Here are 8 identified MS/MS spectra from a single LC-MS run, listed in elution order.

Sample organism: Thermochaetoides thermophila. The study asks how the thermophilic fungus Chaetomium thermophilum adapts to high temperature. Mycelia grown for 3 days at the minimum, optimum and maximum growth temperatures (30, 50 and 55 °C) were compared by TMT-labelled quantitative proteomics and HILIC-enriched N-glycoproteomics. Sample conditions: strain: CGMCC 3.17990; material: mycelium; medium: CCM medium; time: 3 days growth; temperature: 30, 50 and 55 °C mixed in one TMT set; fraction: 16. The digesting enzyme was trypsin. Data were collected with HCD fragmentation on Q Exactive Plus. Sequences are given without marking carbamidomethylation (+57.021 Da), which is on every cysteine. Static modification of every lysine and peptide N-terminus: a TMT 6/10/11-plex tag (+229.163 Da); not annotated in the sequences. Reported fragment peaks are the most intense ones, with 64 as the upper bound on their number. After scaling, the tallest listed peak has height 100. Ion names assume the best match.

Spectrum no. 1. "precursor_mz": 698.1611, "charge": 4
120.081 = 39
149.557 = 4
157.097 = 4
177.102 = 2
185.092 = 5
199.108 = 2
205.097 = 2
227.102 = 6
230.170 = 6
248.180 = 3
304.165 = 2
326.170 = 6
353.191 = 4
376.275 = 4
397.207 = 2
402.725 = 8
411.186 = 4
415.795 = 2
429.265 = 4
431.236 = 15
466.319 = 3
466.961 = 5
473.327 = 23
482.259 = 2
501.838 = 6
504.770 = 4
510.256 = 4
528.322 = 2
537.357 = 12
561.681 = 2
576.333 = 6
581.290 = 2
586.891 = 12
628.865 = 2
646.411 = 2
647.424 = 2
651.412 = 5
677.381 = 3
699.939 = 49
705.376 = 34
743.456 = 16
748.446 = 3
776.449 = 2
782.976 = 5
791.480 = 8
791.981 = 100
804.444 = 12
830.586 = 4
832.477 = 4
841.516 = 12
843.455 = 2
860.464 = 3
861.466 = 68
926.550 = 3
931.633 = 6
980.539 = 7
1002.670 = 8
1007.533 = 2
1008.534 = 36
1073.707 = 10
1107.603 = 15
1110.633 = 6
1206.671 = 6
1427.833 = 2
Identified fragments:
y1 +K	376.28
y2 +P	473.33
y3 +K	830.59
y3++	415.80
y4 +T	931.63
y4++	466.32
y5 +A	1002.67
y5++	501.84
y6 +A	1073.71
y6++	537.36
y7++ +V	586.89
y8++ +E	651.41
y9++ +P	699.94
y9+++	466.96
y10++ +S	743.46
y11++ +P	791.98
y11+++	528.32
y12++ +V	841.52
b3 +AGA	429.27
b4 +F	576.33
b5 +E	705.38
b6 +V	804.44
b7 +G	861.47
b8 +F	1008.53
b9 +V	1107.60
b10 +V	1206.67
y11-H2O++	782.98
b7-H2O	843.46
a5	677.38
a6	776.45
a8	980.54
int. VG	157.10
int. GF-CO	177.10
int. PS	185.09
int. PE-CO	199.11
int. GF	205.10
int. PE	227.10
int. VGF	304.17
int. PEV	326.17
int. PEVA	397.21
int. PSPE	411.19
int. PSPEV	510.26
int. PSPEVA	581.29
Imm-F	120.08
tag ion	230.17
ID: AGAFEVGFVVPSPEVAATKPK with an M+1 precursor
Posterior probability: 0.99
Alternative assignments: nothing close
Chemical formula: C122[13C]12H213N26[15N]3O34
Bond coverage: 18 of 20
From protein: NADH-ubiquinone oxidoreductase 78 kDa subunit, mitochondrial (CTHT_0005960, G0RYA1)
Organism: Chaetomium thermophilum

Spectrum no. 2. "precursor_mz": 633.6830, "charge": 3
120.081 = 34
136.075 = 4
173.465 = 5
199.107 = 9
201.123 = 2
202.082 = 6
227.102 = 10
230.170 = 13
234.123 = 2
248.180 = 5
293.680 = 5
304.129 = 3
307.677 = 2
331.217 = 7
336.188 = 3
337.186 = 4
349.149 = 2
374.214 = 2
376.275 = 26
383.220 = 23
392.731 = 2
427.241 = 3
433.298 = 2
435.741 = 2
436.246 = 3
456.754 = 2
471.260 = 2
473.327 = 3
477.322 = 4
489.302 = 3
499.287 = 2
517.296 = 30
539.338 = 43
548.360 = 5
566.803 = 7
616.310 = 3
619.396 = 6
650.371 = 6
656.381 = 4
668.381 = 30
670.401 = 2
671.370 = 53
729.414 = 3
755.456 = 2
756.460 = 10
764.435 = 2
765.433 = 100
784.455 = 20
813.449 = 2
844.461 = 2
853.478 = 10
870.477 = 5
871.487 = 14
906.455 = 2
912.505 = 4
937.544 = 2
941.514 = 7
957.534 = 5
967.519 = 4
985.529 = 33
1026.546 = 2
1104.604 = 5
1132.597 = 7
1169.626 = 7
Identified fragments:
y1 +K	376.28
y2 +Y	539.34
y3 +E	668.38
y4 +P	765.43
y4++	383.22
y5 +F	912.51
y5++	456.75
y6 +N	1026.55
b1 +T	331.22
b2 +W	517.30
b4 +PG	671.37
b5 +I	784.46
b6 +S	871.49
b7 +N	985.53
b8 +F	1132.60
y3-H2O	650.37
y4-H2O++	374.21
b2-H2O	499.29
b6-H2O	853.48
b7-H2O	967.52
a2	489.30
a5	756.46
a7	957.53
a8	1104.60
int. PE-CO	199.11
int. IS	201.12
int. SN	202.08
int. PE	227.10
int. SNF	349.15
int. PGISNF	616.31
Imm-F	120.08
Imm-Y	136.08
tag ion	230.17
ID: TWPGISNFPEYK with an M+2 precursor
Posterior probability: 0.99
Alternative assignments: nothing close
Chemical formula: C85[13C]8H135N17[15N]2O23
Bond coverage: 10 of 11
From protein: Negative regulator of the PHO system (CTHT_0026030, G0S6A2)
Organism: Chaetomium thermophilum

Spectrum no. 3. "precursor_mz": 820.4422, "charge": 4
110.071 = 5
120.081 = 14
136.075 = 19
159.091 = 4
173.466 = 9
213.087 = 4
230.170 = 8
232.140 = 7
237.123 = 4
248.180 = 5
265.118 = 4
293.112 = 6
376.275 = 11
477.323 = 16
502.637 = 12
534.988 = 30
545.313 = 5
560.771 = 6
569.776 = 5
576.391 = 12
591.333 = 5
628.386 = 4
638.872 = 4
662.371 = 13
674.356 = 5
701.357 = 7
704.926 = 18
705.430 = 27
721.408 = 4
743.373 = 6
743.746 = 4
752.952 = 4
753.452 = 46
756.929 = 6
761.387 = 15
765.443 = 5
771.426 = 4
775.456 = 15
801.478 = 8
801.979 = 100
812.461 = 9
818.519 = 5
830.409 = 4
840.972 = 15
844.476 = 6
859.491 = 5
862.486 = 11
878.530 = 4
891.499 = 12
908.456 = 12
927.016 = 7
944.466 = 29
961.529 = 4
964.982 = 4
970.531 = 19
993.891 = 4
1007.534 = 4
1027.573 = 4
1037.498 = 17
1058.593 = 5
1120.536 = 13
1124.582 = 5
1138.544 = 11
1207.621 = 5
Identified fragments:
y6	1058.59
y12++	812.46
y13++ +G	840.97
y14++ +T	891.50
y15++ +A	927.02
y16++ +S	970.53
b3 +DFV	591.33
b4 +A	662.37
b5 +L	775.46
b6 +S	862.49
b8 +FD	1124.58
y16-H2O++	961.53
b6-H2O	844.48
b9-H2O	1207.62
Imm-H	110.07
Imm-F	120.08
Imm-Y	136.08
tag ion	230.17
ID: DFVALSFDTISATGPNAAVIHYKPER with an M+1 precursor
Posterior probability: 0.90
Alternative assignments: nothing close
Chemical formula: C144[13C]8H235N35[15N]2O43
Bond coverage: 11 of 25
From protein: Probable Xaa-Pro aminopeptidase P (CTHT_0022480, G0S4E0)
Organism: Chaetomium thermophilum

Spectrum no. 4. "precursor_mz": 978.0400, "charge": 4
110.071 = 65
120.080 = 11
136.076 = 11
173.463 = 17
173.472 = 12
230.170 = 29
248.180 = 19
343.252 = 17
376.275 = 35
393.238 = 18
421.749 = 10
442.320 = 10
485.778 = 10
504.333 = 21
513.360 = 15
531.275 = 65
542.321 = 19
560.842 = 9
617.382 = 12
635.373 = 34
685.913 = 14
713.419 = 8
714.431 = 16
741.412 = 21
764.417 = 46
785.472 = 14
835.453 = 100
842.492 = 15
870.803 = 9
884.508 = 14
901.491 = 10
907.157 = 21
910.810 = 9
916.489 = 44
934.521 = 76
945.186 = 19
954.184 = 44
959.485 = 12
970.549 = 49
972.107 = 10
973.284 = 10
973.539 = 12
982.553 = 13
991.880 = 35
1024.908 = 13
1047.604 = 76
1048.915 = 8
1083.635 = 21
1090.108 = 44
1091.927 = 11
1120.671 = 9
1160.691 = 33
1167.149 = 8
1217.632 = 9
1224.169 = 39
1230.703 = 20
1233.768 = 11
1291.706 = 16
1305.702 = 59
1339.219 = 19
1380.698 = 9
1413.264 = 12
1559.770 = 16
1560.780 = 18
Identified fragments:
y1 +K	376.28
y2 +Q	504.33
y3 +M	635.37
y4 +E	764.42
y5 +A	835.45
y6 +V	934.52
y7 +L	1047.60
y8 +L	1160.69
y22++	1339.22
b1 +L	343.25
b2 +V	442.32
b3 +A	513.36
b5 +SN	714.43
b6 +A	785.47
b7 +G	842.49
b8 +Q	970.55
b9 +I	1083.64
b10 +F	1230.70
b15++	884.51
b19++	1090.11
b21++ +PG	1167.15
b22++ +N	1224.17
b23++ +Y	1305.70
b24+++ +H	916.49
b25+++ +L	954.18
b26+++ +L	991.88
b27+++ +V	1024.91
precursor-NH3++++	973.28
Imm-H	110.07
Imm-F	120.08
Imm-Y	136.08
tag ion	230.17
precursor-NH3++++ M+1	973.54
ID: LVASNAGQIFPGLNRPVTNPGNYHLLVAEMQK with an M+2 precursor
Posterior probability: 0.99
Alternative assignments: nothing close
Chemical formula: C170[13C]8H286N46[15N]2O48S
Bond coverage: 22 of 31
From protein: General negative regulator of transcription subunit 1 (CTHT_0042750, G0SAL9)
Organism: Chaetomium thermophilum

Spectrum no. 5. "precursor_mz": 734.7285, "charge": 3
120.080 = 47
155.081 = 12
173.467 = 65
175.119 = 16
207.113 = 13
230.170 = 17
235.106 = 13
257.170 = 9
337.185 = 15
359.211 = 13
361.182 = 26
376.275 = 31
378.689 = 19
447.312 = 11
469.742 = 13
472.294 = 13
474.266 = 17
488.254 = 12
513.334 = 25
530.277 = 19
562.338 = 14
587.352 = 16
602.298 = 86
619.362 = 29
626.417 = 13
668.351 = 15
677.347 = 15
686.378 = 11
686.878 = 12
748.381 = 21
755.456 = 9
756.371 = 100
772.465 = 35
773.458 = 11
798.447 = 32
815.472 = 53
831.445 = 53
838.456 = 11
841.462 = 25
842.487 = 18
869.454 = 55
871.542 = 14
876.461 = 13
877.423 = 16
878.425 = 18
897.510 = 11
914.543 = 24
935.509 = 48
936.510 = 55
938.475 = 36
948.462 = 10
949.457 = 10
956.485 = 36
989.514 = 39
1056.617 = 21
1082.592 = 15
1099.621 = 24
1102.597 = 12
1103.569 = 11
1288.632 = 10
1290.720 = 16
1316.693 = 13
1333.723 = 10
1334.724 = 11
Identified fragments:
y1 +K	376.28
y2 +H	513.33
y2++	257.17
y3 +L	626.42
y4 +E	755.46
y5 +S	842.49
y10++	686.38
b1 +E	359.21
b2 +L	472.29
b3 +F	619.36
b5 +PD	831.45
Imm-F	120.08
tag ion	230.17
y10++ M+1	686.88
ID: ELFPDPN[Deamidated]GFLSELHK
Posterior probability: 0.90
Alternative assignments: nothing close
Chemical formula: C97[13C]8H158N20[15N]2O29
Bond coverage: 9 of 14
From protein: alpha-glucosidase (CTHT_0031850, G0S4V9)
Organism: Chaetomium thermophilum

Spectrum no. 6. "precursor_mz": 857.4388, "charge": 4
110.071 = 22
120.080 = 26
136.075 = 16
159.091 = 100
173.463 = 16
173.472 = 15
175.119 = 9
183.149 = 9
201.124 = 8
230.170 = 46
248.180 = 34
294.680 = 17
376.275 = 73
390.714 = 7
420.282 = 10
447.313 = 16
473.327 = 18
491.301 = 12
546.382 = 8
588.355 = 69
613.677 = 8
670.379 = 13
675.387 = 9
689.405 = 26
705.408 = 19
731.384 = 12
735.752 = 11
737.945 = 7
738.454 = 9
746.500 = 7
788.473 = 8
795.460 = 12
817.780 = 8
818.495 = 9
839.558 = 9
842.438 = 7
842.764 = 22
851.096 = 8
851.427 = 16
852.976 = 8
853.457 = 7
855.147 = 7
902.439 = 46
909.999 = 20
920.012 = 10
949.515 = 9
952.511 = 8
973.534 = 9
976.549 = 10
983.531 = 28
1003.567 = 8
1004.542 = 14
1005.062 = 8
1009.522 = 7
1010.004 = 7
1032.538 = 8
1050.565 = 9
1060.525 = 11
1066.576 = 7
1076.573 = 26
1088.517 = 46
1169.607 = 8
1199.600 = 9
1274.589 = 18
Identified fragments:
y1 +K	376.28
y2 +D	491.30
y3 +P	588.36
y3++	294.68
y4 +T	689.41
y5 +V	788.47
y7 +SE	1004.54
y9++ +KI	737.95
y10++ +D	795.46
y11++ +D	852.98
y12++ +N	910.00
y13++ +F	983.53
y14++ +W	1076.57
y15++ +W	1169.61
b5	731.38
b7 +GN	902.44
b8 +W	1088.52
b9 +W	1274.59
a8	1060.53
int. IS	201.12
Imm-F	120.08
Imm-W	159.09
tag ion	230.17
ID: VGTEDGNWWWFNDDKISEVTPDK with an M+1 precursor
Posterior probability: 0.99
Alternative assignments: nothing close
Chemical formula: C148[13C]12H232N33[15N]3O47
Bond coverage: 15 of 22
From protein: Ubiquitin carboxyl-terminal hydrolase (CTHT_0011600, G0S0X7)
Organism: Chaetomium thermophilum

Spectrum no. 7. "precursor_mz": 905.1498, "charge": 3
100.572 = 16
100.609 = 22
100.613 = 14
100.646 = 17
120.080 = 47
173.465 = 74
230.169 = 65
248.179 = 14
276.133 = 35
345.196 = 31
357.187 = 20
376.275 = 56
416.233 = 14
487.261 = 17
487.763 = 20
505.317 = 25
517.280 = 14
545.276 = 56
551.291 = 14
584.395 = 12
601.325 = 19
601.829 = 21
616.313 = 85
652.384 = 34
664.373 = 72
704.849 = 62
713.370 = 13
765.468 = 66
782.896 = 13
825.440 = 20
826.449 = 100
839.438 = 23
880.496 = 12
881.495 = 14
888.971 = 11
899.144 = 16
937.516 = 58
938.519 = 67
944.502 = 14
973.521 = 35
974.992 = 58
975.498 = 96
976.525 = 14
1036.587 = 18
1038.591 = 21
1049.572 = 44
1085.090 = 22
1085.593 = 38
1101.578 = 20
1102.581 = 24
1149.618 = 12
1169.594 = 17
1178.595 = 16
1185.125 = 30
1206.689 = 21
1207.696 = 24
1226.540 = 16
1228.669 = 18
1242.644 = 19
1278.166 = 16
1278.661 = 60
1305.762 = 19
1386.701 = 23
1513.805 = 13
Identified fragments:
y1 +K	376.28
y2 +E	505.32
y3 +F	652.38
y4 +L	765.47
y5 +D	880.50
y6 +G	937.52
y7 +V	1036.59
y9 +GL	1206.69
y10 +V	1305.76
y12 +AD[Cation:Na]	1513.81
y15++ +FQV	944.50
y17++ +PI	1049.57
y18++ +A	1085.09
y19++ +E	1149.62
y20++ +A	1185.13
b1 +D	345.20
b2 +A	416.23
b3 +E	545.28
b4 +A	616.31
b5 +P	713.37
b6 +I	826.45
b7 +F	973.52
b8 +Q	1101.58
a3	517.28
precursor-H2O+++	899.14
int. FQ	276.13
Imm-F	120.08
tag ion	230.17
y5 M+1	881.50
y6 M+1	938.52
y18++ M+1	1085.59
b8 M+1	1102.58
y9 M+1	1207.70
ID: DAEAPIFQVADVGLVGDLFEK + a sodium ion in place of a proton (+21.982 Da) (site open)
Posterior probability: 0.90
Alternative assignments: nothing close
From protein: Probable electron transfer flavoprotein subunit alpha (CTHT_0034170, G0S648)
Organism: Chaetomium thermophilum

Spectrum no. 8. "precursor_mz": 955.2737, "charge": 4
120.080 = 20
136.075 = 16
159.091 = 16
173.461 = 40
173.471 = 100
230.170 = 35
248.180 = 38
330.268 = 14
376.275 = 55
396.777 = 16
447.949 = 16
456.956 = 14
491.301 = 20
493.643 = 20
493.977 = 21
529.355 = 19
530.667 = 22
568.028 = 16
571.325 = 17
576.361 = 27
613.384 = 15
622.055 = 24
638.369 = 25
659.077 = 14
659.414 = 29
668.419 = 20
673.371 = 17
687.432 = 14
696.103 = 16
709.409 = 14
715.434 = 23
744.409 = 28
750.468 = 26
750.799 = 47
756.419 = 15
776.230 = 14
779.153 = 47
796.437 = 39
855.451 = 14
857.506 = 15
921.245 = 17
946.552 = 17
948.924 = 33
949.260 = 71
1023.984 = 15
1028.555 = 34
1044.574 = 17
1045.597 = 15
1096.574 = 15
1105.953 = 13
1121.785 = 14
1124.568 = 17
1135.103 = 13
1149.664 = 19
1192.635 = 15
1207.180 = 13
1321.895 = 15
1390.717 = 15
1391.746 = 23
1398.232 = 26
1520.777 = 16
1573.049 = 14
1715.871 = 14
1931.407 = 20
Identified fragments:
y1 +K	376.28
y2 +D	491.30
y3 +F	638.37
y4 +A	709.41
y5 +S	796.44
b5	673.37
b6 +A	744.41
b9 +LGN	1028.56
b13	1520.78
b20++	1135.10
b25++	1398.23
Imm-F	120.08
Imm-Y	136.08
tag ion	230.17
ID: GAVTDALGNITYDPVERPGIANLLDILSAFDK with an M+1 precursor
Posterior probability: 0.85
Alternative assignments: another sequence or form [0.15]
Chemical formula: C166[13C]8H280N40[15N]2O53
Bond coverage: 11 of 31
From protein: Small ribosomal subunit protein uS10m (CTHT_0022500, G0S4E2)
Organism: Chaetomium thermophilum